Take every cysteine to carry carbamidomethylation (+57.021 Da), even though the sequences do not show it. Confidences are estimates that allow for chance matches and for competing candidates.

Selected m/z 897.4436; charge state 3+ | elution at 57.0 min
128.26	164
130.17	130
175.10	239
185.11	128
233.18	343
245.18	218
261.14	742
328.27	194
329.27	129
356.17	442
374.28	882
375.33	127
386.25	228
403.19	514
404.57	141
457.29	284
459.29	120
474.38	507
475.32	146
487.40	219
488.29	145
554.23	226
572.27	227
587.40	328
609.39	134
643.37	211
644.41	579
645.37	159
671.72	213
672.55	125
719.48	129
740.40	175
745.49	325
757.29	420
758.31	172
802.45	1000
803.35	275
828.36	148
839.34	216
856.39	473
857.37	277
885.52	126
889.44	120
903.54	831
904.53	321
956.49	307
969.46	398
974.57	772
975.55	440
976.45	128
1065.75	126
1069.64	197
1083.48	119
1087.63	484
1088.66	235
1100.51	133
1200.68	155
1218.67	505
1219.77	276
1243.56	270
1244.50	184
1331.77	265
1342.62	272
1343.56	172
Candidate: EMLLPDDEDANIIMLATGTGIAPMR via the M+3 peak [99%]
PTMs: none; Monoisotopic mass: 2686.3016 Da; Share of listed intensity explained: 65%; Backbone bonds with an ion: 16 of 24; Precursor neutral mass: 2689.309 Da (M+3 peak); Stretches of unproven order: E1-M2, P5-N11, P23-M24
Fragment annotation:
175.10,y1
233.18,a2
261.14,b2
374.28,b3
375.33,b3 13C
386.25,y3-NH3
403.19,y3
457.29,y4-NH3
459.29,a4
474.38,y4
475.32,y4 13C
487.40,b4
587.40,y5
644.41,y6
645.37,y6 13C
745.49,y7
802.45,y8
803.35,y8 13C
885.52,y9-H2O
903.54,y9
904.53,y9 13C
974.57,y10
975.55,y10 13C
1069.64,y11-H2O
1087.63,y11
1088.66,y11 13C
1200.68,y12-H2O
1218.67,y12
1219.77,y12 13C
1243.56,b11
1244.50,b11 13C
1331.77,y13

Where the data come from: Enzyme: trypsin. Spectra were acquired by HCD fragmentation; the instrument was Orbitrap Fusion. Fragment tolerance: 0.5 m/z.